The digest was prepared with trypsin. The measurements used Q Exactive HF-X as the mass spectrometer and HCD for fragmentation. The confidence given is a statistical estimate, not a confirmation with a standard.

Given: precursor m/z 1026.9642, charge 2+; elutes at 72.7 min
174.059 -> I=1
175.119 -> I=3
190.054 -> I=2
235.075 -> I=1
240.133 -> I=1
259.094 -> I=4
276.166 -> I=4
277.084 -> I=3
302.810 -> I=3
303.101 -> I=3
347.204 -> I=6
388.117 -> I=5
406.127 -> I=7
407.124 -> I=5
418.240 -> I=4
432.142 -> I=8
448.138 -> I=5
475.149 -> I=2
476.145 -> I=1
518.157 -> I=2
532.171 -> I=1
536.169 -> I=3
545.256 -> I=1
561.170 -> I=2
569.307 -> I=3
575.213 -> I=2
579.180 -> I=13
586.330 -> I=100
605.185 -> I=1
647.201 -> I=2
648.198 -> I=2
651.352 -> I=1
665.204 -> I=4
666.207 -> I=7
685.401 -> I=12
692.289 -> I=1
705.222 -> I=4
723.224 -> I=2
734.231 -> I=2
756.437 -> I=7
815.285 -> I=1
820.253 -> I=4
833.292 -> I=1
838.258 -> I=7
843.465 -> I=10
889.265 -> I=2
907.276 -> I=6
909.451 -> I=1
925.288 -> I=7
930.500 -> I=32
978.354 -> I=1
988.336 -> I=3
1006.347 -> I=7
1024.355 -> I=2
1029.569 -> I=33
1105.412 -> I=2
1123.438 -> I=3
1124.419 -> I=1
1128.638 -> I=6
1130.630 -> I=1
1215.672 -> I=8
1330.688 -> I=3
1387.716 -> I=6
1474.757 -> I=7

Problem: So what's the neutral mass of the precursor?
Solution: Result 2051.914 Da; calc: (m/z − 1.00728) × 2.

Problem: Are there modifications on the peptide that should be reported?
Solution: Yes. The peptide carries the following: acetylation on the N-terminus and oxidation on M4.

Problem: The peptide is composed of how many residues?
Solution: A total of 20 residues.

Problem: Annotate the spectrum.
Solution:
  175.119 y1 +R
  276.166 y2 +T
  347.204 y3 +A
  418.240 y4 +A
  586.330 y6 +PA
  685.401 y7 +V
  756.437 y8 +A
  843.465 y9 +S
  930.500 y10 +S
  1029.569 y11 +V
  1128.638 y12 +V
  1215.672 y13 +S
  1330.688 y14 +D
  1387.716 y15 +G
  1474.757 y16 +S
  174.059 b1 +[Acetyl]-M
  303.101 b2 +E
  432.142 b3 +E
  579.180 b4 +M[Oxidation]
  666.207 b5 +S
  723.224 b6 +G
  838.258 b7 +D
  925.288 b8 +S
  1024.355 b9 +V
  1123.438 b10 +V
  569.307 y6-NH3
  561.170 b4-H2O
  648.198 b5-H2O
  705.222 b6-H2O
  820.253 b7-H2O
  907.276 b8-H2O
  1006.347 b9-H2O
  1105.412 b10-H2O
  235.075 internal M[Oxidation]S
  240.133 internal PAA
  259.094 internal EE
  277.084 internal EM[Oxidation]
  388.117 internal EEM[Oxidation]-H2O
  406.127 internal EEM[Oxidation]
  407.124 internal M[Oxidation]SGD

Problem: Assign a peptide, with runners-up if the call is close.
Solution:
1. [Acetyl]-MEEM[Oxidation]SGDSVVSSAVPAAATR (confidence 95%)

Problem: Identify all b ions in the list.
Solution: b1, b2, b3, b4, b5, b6, b7, b8, b9 and b10.

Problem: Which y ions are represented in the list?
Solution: y1, y2, y3, y4, y6, y7, y8, y9, y10, y11, y12, y13, y14, y15 and y16.

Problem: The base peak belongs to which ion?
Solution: The peak at m/z 586.330 is y6: the last 6 residues (PAAATR), charge 1+.

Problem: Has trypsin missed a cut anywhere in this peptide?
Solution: None.